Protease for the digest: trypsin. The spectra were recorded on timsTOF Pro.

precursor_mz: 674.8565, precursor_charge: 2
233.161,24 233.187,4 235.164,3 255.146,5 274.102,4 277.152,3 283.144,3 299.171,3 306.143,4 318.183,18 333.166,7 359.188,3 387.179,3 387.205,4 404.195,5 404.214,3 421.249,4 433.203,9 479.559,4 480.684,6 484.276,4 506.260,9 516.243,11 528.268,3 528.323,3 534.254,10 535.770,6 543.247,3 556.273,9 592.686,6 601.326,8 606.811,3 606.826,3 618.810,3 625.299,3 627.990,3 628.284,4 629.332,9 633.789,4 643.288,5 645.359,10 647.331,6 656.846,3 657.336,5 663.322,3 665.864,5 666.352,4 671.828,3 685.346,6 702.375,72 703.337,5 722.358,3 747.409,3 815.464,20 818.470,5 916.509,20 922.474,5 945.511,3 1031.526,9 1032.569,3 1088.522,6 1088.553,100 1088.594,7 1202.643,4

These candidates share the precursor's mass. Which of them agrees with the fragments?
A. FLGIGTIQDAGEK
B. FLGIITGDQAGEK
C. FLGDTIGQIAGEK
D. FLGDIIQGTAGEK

Choice C, FLGDTIGQIAGEK. The counts of b and y ions that match are 6 for A, 6 for B, 13 for C and 8 for D.

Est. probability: 99%
Peak assignments: 1088.553 = y11, 702.375 = y7, 233.161 = a2, 916.509 = y9, 815.464 = y8, 318.183 = b3, 516.243 = b5-H2O, 534.254 = b5, 645.359 = y6, 433.203 = b4, 506.260 = a5, 1031.526 = y10, 629.332 = b6-H2O, 601.326 = y12++, 647.331 = b6, 685.346 = y7-NH3, 535.770 = y11-H2O++, 665.864 = p-H2O++, 666.352 = p-NH3++, 274.102 = internal GDT, 404.214 = y4, 299.171 = internal IGQ, 945.511 = b9